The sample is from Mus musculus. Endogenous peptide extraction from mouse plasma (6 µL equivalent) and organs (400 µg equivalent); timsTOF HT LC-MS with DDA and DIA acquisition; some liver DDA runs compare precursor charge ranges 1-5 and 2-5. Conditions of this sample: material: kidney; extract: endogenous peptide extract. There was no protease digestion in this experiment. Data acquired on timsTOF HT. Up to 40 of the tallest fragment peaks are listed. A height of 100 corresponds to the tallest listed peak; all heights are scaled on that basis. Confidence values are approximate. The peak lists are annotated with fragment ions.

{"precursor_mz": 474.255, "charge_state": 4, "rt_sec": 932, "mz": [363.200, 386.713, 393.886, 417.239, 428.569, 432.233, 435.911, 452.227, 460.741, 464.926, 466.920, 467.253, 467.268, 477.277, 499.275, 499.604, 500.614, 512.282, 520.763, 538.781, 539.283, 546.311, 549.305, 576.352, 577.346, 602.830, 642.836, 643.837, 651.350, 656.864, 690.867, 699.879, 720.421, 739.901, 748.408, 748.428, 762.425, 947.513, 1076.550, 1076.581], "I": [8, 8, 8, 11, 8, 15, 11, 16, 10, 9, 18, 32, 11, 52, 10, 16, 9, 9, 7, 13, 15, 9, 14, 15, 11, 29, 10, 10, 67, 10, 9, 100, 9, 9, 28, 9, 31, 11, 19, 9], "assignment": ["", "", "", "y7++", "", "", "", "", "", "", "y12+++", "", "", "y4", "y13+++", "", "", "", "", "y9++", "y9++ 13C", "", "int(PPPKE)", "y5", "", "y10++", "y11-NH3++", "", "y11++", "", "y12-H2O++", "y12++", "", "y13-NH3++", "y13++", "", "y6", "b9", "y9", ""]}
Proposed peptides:
- VMPAPPPKENAWVKRSS, high, 99%
Calculated mass: 1892.9931 Da
Intensity explained: 65%
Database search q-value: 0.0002